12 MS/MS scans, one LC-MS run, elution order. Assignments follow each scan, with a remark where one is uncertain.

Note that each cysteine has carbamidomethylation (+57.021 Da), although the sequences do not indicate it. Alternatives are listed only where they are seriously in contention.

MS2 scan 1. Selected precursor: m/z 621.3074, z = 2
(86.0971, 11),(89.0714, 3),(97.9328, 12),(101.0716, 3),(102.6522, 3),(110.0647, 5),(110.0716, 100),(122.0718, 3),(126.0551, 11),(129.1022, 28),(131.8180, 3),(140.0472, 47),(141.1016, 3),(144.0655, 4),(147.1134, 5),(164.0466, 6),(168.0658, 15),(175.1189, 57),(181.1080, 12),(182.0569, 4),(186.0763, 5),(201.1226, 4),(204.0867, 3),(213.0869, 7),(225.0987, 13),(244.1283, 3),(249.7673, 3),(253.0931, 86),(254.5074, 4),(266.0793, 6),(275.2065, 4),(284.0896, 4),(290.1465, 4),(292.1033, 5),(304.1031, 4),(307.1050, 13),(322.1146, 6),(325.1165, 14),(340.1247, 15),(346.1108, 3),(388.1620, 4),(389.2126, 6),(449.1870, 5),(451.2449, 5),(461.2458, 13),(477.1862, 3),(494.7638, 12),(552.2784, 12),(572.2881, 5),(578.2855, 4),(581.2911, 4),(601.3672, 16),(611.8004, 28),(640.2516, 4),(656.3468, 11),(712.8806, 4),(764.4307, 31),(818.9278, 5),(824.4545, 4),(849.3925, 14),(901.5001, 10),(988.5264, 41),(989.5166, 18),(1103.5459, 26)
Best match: HDSHYIVVDR via the M+1 peak
ID confidence: very strong
Mods: none | Calculated mass: 1239.5996 Da | Backbone bonds with an ion: 8 of 9 | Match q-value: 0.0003 | Protein: Acid phosphatase (NEMVEDRAFT_v1g239170, A7RLP2) | Position in protein: 87-96
Identified fragments:
H immonium 110.0716
b2 253.0931
y1 175.1189
y8 988.5264
y6 764.4307
precursor-H2O^2 611.8004
y9 1103.5459
y5 601.3672
b3 340.1247
a2 225.0987
y9^2 552.2784
y8^2 494.7638
L/I immonium 86.0971
y7 901.5001
y3 389.2126
b3-H2O 322.1146
a4 449.1870
y7^2 451.2449
y2 290.1465
int. SHY 388.1620
b5 640.2516
b4 477.1862

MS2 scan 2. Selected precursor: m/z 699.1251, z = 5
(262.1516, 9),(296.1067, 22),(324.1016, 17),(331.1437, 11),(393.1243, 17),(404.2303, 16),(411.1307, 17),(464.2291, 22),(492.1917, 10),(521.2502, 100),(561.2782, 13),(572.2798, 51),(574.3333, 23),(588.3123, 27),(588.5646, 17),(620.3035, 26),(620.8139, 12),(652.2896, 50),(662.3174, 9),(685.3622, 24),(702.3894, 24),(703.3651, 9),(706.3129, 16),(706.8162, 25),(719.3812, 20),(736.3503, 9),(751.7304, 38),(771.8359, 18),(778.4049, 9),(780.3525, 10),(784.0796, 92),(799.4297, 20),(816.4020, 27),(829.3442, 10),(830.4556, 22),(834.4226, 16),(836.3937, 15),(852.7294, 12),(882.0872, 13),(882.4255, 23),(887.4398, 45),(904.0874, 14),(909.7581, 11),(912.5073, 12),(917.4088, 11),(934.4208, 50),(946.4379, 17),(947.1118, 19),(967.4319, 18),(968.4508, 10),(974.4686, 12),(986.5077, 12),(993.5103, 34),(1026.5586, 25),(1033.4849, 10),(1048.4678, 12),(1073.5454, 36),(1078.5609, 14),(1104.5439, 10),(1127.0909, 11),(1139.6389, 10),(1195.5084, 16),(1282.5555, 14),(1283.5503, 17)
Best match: DANTTEVDPDTKHPVVIDMPEHNPGQMGGTMR via the M+2 peak
ID confidence: strong
Mods: none | Calculated mass: 3488.5759 Da | Backbone bonds with an ion: 11 of 31 | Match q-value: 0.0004 | Protein: CTP synthase (NEMVEDRAFT_v1g239752, A7RPD3) | Position in protein: 390-421
Identified fragments:
y5 521.2502
y6 652.2896
y9 934.4208
y13^2 13C 706.8162
y24^3 13C 882.4255
y4 464.2291
y14^2 771.8359
y13^2 706.3129
b25^3 904.0874
y24^3 882.0872
b18^2 974.4686
y10 1048.4678
b23^3 852.7294
y15^2 829.3442
y7 780.3525
y19^2 1033.4849

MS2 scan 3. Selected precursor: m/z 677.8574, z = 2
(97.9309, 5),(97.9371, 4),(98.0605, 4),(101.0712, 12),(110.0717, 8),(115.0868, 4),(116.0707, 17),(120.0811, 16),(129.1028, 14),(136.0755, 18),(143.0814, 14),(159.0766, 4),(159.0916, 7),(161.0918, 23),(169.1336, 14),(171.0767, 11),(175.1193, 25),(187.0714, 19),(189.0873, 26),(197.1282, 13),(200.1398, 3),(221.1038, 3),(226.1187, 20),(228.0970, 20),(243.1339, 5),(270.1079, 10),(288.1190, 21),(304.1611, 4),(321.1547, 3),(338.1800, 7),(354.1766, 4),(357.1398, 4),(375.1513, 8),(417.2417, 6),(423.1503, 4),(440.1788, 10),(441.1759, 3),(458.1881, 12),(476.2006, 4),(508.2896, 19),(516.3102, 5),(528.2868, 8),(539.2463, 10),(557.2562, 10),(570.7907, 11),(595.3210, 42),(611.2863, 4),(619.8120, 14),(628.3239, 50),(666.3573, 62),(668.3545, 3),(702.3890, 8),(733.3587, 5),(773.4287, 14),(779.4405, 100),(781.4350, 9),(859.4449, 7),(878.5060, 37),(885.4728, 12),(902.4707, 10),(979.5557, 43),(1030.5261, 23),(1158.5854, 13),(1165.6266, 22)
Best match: STGETVLASGLYR via the M+1 peak
ID confidence: very strong
Mods: none | Calculated mass: 1352.6936 Da | Backbone bonds with an ion: 9 of 12 | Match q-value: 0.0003 | Protein: Mini-chromosome maintenance complex-binding protein (NEMVEDRAFT_v1g160748, A7RN02) | Position in protein: 88-100
Identified fragments:
y7 779.4405
y6 666.3573
y9 979.5557
y5 595.3210
y8 878.5060
b2 189.0873
y1 175.1193
a2 161.0918
y11 1165.6266
int. TGE 288.1190
b3-H2O 228.0970
int. GE 187.0714
y4 508.2896
Y immonium 136.0755
b5-H2O 458.1881
b2-H2O 171.0767
b6-H2O 557.2562
int. TGE-H2O 270.1079
b4 375.1513
y2 338.1800
b4-H2O 357.1398
int. TG 159.0766
b5 476.2006
precursor-H2O^2 668.3545
y2-NH3 321.1547

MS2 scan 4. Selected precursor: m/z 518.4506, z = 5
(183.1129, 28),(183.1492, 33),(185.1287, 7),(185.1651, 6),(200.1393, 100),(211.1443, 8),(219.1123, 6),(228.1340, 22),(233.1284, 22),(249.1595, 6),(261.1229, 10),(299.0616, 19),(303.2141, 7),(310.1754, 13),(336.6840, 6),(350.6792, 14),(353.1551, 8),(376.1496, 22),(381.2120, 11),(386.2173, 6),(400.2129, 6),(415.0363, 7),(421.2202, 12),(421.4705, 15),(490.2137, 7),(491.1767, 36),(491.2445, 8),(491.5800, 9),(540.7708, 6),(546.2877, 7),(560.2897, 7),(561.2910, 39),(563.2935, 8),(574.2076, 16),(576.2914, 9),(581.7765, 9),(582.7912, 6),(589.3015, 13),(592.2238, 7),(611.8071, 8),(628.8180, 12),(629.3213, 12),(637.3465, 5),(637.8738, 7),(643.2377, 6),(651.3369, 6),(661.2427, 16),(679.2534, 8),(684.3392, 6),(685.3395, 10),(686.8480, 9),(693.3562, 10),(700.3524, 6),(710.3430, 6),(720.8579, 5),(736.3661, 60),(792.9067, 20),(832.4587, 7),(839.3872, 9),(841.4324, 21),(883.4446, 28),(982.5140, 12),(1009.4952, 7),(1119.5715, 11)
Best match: NLPYDDTSPISQHHVFFAHAYK via the M+1 peak
ID confidence: moderate
Next best: N(+0.98)LPYDDTSPISQHHVFFAHAYK (very weak)
Identified fragments for the leading candidate:
a2 200.1393
y14^3 561.2910
int. PYDD 491.1767
int. LP-CO 183.1492
y7 883.4446
b2 228.1340
int. PY-CO 233.1284
int. PYD 376.1496
y14^2 841.4324
y13^2 792.9067
y2 310.1754
y10^2 13C 629.3213
y10^2 628.8180
y8 982.5140
y9 1119.5715
y3 381.2120
int. PY 261.1229
y12^3 13C 491.5800
int. SQH 353.1551
y12^3 491.2445
int. PISQH 563.2935
int. LP 211.1443
int. PYDDTS 679.2534
y9^2 560.2897
int. SQHH 490.2137
int. PYDDT 592.2238
y11-NH3^2 684.3392
int. FA 219.1123
int. PISQHH 700.3524

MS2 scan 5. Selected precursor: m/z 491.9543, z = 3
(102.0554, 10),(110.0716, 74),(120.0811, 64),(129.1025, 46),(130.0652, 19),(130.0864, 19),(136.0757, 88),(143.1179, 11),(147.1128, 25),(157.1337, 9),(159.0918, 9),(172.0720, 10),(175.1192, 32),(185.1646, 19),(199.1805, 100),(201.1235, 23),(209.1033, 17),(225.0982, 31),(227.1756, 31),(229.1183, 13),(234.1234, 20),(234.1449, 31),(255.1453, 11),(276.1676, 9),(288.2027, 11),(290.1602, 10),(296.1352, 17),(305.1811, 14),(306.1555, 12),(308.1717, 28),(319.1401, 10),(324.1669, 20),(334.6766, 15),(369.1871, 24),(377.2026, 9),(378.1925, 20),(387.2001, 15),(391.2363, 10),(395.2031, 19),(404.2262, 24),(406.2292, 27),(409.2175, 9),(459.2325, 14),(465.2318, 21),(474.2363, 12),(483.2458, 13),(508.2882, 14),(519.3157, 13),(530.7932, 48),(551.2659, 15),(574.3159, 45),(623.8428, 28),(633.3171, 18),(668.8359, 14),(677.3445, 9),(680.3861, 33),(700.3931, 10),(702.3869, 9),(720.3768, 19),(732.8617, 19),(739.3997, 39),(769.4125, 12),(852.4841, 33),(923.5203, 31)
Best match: ILVSHALGYITASK via the M+1 peak
ID confidence: very strong
Mods: none | Calculated mass: 1471.8399 Da | Backbone bonds with an ion: 11 of 13 | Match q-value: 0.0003 | Protein: AAA+ ATPase domain-containing protein (NEMVEDRAFT_v1g87696, A7RNA9) | Position in protein: 547-560
Identified fragments:
a2 199.1805
Y immonium 136.0757
H immonium 110.0716
y10^2 530.7932
y1-H2O 129.1025
y7 739.3997
y13^2 680.3861
y8 852.4841
b2 227.1756
int. SH 225.0982
y9 923.5203
y2 234.1449
y12^2 623.8428
y4 406.2292
y1 147.1128
int. VSH 324.1669
int. VSHA 395.2031
y1-NH3 130.0864
int. SHA 296.1352
int. HA 209.1033
y3 305.1811
y5 519.3157
int. VSH-H2O 306.1555
int. SHAL 409.2175

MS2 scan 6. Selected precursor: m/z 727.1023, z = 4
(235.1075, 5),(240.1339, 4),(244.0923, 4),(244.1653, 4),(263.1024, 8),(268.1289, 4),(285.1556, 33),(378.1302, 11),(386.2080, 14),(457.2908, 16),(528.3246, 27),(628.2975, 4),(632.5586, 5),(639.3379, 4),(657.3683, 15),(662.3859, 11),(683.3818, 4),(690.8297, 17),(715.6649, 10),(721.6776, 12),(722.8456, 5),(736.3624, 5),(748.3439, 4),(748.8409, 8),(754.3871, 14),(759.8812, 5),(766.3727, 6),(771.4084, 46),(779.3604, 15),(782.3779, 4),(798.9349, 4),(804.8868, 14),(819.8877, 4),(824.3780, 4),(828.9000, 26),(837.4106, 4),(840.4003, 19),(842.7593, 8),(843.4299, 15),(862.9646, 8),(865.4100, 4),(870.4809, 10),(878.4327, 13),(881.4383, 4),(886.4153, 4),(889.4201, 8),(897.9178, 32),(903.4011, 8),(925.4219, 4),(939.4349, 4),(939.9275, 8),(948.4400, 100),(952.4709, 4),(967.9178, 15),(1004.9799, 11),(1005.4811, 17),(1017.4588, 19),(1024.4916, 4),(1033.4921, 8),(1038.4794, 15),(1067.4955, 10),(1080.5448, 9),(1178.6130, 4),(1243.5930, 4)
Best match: FDDPGVKDDMKHWSFEVVNEAGRPK via the M+2 peak
ID confidence: very strong
Mods: none | Calculated mass: 2902.3708 Da | Backbone bonds with an ion: 12 of 24 | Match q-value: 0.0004 | Protein: Heat shock protein 70 (NEMVEDRAFT_v1g195315, A7T144) | Position in protein: 78-102
Identified fragments:
y7 771.4084
y5 528.3246
b17^2 1017.4588
y4 457.2908
y6 657.3683
b16^2 967.9178
y7-NH3 754.3871
y7^2 386.2080
b3 378.1302
y8 870.4809
y18^3 715.6649
b15^2 903.4011
b2 263.1024
y22^3 842.7593
y13^2 759.8812
a2 235.1075
y2 244.1653

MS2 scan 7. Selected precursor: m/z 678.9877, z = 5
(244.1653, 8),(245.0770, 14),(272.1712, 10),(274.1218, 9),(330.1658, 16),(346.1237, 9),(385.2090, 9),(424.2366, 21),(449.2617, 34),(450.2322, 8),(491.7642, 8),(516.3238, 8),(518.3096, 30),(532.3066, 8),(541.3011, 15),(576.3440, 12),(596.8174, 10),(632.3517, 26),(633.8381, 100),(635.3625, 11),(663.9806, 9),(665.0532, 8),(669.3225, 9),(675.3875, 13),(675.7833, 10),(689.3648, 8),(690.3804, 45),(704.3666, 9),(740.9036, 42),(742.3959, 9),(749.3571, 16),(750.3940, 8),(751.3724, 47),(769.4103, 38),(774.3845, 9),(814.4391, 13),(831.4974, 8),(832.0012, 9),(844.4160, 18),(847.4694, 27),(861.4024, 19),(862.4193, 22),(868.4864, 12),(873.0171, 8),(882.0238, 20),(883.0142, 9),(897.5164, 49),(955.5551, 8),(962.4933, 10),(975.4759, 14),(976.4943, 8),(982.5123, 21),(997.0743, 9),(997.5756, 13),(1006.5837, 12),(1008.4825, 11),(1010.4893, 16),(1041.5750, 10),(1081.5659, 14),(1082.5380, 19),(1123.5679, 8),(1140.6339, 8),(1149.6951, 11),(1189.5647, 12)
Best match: LDTLKTKLHVKPSISTFTLGQVNVHNPFVR via the M+1 peak
ID confidence: strong
Mods: none | Calculated mass: 3388.8983 Da | Backbone bonds with an ion: 13 of 29 | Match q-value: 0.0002 | Protein: Vitellogenin (NEMVEDRAFT_v1g205229, A7S177) | Position in protein: 949-978
Identified fragments:
y11^2 633.8381
y12^2 690.3804
y13^2 740.9036
y6 769.4103
y4 518.3096
y5 632.3517
y8 982.5123
b16^2 882.0238
b3 330.1658
y9^2 541.3011
precursor-NH3^5 675.3875
b18-NH3^2 997.5756
y14^2 814.4391
y7 868.4864
b10 1149.6951
y10-NH3^2 596.8174
b18-H2O^2 997.0743
y6^2 385.2090
b15^2 13C 832.0012
y8^2 491.7642
b15^2 831.4974
b17^2 955.5551
b16-H2O^2 873.0171

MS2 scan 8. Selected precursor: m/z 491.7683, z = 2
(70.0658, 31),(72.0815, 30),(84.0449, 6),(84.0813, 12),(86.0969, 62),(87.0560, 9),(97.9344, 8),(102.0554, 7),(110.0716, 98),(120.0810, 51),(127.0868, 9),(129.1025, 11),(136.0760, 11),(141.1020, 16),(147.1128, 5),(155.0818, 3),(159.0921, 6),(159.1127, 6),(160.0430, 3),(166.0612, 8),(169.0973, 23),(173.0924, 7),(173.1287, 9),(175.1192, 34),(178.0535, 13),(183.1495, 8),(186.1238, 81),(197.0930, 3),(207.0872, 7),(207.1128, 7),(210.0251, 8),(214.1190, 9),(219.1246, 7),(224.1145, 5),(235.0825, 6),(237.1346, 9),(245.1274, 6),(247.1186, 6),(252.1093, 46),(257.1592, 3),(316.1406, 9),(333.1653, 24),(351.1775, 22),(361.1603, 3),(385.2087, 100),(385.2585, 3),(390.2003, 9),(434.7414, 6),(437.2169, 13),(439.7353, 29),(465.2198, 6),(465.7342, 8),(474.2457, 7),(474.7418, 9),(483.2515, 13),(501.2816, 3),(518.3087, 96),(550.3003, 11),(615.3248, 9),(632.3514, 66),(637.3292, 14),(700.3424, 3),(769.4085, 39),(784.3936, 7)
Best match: NVHNPFVR
ID confidence: strong
Mods: none | Calculated mass: 981.5144 Da | Backbone bonds with an ion: 5 of 7 | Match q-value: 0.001 | Protein: Vitellogenin (NEMVEDRAFT_v1g205229, A7S177) | Position in protein: 971-978
Identified fragments:
y6^2 385.2087
H immonium 110.0716
y4 518.3087
a2 186.1238
y5 632.3514
F immonium 120.0810
int. HN 252.1093
y6 769.4085
y1 175.1192
P immonium 70.0658
V immonium 72.0815
b3-H2O 333.1653
b3 351.1775
precursor-NH3^2 483.2515
b2 214.1190
y5-NH3 615.3248
int. VH 237.1346
a1 87.0560
b4 465.2198
y7^2 434.7414
int. PF 245.1274
int. HN-CO 224.1145
y4-NH3 501.2816
b2-NH3 197.0930
y2-NH3 257.1592

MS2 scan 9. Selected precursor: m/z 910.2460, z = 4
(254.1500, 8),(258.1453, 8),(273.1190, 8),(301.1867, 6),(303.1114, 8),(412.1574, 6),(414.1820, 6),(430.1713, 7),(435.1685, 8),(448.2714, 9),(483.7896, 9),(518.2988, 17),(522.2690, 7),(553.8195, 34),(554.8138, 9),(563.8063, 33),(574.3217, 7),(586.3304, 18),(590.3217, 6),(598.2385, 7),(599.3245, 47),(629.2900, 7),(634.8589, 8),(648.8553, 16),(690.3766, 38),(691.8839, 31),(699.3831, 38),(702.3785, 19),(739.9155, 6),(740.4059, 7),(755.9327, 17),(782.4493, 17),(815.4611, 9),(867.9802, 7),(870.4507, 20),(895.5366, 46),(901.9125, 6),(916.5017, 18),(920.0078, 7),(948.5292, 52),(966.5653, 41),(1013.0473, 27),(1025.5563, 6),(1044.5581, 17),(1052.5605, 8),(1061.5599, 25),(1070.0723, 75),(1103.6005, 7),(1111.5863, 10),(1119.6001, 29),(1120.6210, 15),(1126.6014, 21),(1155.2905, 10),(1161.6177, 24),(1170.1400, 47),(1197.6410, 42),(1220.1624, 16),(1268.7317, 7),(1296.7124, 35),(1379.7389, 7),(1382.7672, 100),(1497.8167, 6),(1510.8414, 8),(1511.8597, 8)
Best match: ATGVTRPVIACAVTVNEGSQLKPQIQTLQNAIEK via the M+3 peak
ID confidence: very strong
Mods: only the fixed ones | Calculated mass: 3633.9512 Da | Backbone bonds with an ion: 20 of 33 | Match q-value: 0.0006 | Protein: Ribosomal protein eL8/eL30/eS12/Gadd45 domain-containing protein (NEMVEDRAFT_v1g170685, A7SHG4) | Position in protein: 92-125
Identified fragments:
y12 1382.7672
y19^2 1070.0723
y17^2 948.5292
b12^2 599.3245
y21^2 1170.1400
b9 895.5366
b12 1197.6410
b10 966.5653
b14-H2O^2 690.3766
b14^2 699.3831
b13 1296.7124
b11^2 563.8063
y12^2 691.8839
y20^2 1119.6001
y18^2 1013.0473
y19-NH3^2 1061.5599
y21-NH3^2 1161.6177
b11 1126.6014
b17^2 870.4507
y6 702.3785
b6 586.3304
y8 916.5017
y13^2 755.9327
b8 782.4493
y9 1044.5581
b13^2 648.8553
b32^3 1120.6210
b10^2 483.7896
b9^2 448.2714
y7 815.4611
int. GSQ 273.1190
y13 1510.8414
y2-H2O 258.1453
int. ACA 303.1114
y16^2 920.0078
b14-H2O 1379.7389
y5 574.3217
b15-NH3^2 740.4059
y15-NH3^2 867.9802
b15-H2O^2 739.9155
b12-H2O^2 590.3217

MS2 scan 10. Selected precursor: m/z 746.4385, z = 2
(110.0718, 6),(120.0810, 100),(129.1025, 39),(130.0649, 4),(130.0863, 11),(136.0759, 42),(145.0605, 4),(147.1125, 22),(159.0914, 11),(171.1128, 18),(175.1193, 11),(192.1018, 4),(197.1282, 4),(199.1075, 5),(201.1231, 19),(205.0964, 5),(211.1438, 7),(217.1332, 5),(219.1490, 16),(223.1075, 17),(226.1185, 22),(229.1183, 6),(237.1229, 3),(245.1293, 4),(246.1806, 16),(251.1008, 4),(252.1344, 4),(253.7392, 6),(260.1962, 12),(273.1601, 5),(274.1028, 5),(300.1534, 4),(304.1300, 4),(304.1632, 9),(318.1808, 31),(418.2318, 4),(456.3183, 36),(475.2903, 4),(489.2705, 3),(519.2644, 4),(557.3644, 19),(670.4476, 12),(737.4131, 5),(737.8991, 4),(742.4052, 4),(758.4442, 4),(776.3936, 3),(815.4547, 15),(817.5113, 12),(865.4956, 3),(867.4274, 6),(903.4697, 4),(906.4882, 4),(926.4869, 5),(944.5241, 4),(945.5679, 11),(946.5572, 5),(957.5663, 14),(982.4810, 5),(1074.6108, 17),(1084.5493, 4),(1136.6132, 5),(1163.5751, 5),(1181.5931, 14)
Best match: LGFVEQFITPIVK via the M+1 peak
ID confidence: very strong
Mods: none | Calculated mass: 1489.8545 Da | Backbone bonds with an ion: 10 of 12 | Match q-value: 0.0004 | Protein: DNA topoisomerase (ATP-hydrolyzing) (NEMVEDRAFT_v1g94213, A7RUU4) | Position in protein: 66-78
Identified fragments:
F immonium 120.0810
y1-H2O 129.1025
y4 456.3183
b3 318.1808
y1 147.1125
int. VE-CO 201.1231
y5 557.3644
b2 171.1128
y9 1074.6108
y2 246.1806
y6 670.4476
y7 817.5113
y8 945.5679
y1-NH3 130.0863
int. GFV 304.1632
int. PI 211.1438
int. VE 229.1183
int. GF 205.0964
int. TP 199.1075
precursor-NH3^2 737.4131

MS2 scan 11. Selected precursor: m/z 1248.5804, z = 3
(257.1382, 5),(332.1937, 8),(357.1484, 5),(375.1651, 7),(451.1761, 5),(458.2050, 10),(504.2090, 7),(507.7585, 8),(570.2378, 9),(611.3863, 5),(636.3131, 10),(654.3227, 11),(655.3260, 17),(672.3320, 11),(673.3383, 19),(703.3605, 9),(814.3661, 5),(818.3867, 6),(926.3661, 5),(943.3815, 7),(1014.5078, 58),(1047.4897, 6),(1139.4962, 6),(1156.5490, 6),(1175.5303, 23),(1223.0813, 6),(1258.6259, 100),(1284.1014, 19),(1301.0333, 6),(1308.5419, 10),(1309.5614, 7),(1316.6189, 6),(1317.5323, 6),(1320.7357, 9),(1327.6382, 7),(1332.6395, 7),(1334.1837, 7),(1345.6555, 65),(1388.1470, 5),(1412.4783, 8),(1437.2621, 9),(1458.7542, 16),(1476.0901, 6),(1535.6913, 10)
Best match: WSTTPVPNYEPGSN(+0.98)ESQSSSFLSPFPVDEEINAK via the M+2 peak
ID confidence: moderate
Next best: WSTTPVPNYEPGSNESQ(+0.98)SSSFLSPFPVDEEINAK via the M+2 peak (very weak); WSTTPVPNYEPGSNESQSSSFLSPFPVDEEINAK via the M+3 peak (very weak)
Protein: Protein GDAP2 homolog (gdap2, A7T167) | Position in protein: 19-52
Identified fragments for the leading candidate:
y11 1258.6259
y12 1345.6555
y9 1014.5078
b10 1175.5303
y24^2 1284.1014
y12^2 673.3383
b6-H2O 13C 655.3260
y13 1458.7542
b6 672.3320
b6-H2O 654.3227
y28^2 1535.6913
b4-H2O 458.2050
int. PVDEE 570.2378
y6 703.3605
y3 332.1937
y9^2 507.7585
int. PNYE 504.2090
b3 375.1651
y12-H2O 1327.6382
y7 818.3867

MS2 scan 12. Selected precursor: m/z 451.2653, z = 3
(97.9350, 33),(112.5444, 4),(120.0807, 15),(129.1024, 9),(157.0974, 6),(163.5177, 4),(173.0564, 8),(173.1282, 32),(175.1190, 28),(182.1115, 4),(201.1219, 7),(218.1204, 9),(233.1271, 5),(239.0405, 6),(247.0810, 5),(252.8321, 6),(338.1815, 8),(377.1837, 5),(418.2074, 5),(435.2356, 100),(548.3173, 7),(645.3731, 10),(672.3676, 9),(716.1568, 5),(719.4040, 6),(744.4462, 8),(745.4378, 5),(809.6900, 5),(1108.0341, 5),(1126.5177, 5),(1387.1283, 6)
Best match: SLLTFAGLIPYR via the M+1 peak
ID confidence: strong
Mods: none | Calculated mass: 1349.7707 Da | Backbone bonds with an ion: 5 of 11 | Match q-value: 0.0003 | Protein: Nuclear pore protein (NEMVEDRAFT_v1g242660, A7S3U8) | Position in protein: 789-800
Identified fragments:
y3 435.2356
a2 173.1282
y1 175.1190
F immonium 120.0807
b7-H2O 672.3676
y3^2 218.1204
y2 338.1815
y4 548.3173
b2 201.1219
y3-NH3 418.2074
int. TFAG 377.1837

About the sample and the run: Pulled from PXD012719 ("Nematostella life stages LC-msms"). The sample was sourced from Nematostella vectensis. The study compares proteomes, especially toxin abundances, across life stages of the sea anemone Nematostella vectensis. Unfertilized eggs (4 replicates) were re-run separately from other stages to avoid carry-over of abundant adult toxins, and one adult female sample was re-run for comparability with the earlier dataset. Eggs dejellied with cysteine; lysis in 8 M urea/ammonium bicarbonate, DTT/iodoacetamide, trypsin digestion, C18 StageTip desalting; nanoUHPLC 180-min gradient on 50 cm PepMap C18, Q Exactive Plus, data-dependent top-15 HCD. Proteolysis: trypsin. Fragmentation | HCD.